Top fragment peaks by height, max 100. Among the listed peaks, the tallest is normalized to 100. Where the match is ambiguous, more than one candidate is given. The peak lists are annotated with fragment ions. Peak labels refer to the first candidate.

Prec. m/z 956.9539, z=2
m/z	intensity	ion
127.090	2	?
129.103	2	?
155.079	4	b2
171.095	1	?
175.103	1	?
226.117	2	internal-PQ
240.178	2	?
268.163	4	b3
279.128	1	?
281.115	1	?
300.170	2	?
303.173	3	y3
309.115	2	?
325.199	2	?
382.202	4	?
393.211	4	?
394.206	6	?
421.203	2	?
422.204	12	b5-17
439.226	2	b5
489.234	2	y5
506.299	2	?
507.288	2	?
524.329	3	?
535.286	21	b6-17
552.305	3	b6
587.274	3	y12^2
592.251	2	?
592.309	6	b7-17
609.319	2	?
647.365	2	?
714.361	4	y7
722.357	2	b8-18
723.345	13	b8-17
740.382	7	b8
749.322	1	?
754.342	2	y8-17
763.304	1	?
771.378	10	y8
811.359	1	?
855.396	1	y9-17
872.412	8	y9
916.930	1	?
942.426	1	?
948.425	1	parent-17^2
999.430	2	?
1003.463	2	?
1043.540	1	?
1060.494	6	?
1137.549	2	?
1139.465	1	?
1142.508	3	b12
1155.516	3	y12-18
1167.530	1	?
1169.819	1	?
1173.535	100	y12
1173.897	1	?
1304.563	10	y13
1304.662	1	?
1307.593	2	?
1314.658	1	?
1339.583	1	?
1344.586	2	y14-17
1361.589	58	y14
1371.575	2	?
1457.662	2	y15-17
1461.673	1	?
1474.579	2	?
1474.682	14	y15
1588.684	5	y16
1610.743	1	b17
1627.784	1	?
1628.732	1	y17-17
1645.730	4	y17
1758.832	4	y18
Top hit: GPLGNIGMPGM(+15.99)TGPQGEAGR (very low, 35%) or GPIGNIGMPGM(+15.99)TGPQGEAGR (very low, 35%) or GPLGNIGMP(+15.99)GMTGPQGEAGR (very low, 25%)
Observed mass: 1911.893 Da

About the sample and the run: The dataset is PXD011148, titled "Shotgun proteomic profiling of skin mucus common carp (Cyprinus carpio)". Sample organism: Cyprinus carpio. Recorded for this sample: material: skin mucus; treatment: non-exposed control; group: non-exposed control. Enzyme used for proteolysis: trypsin. Mass spectrometer used: TripleTOF 5600.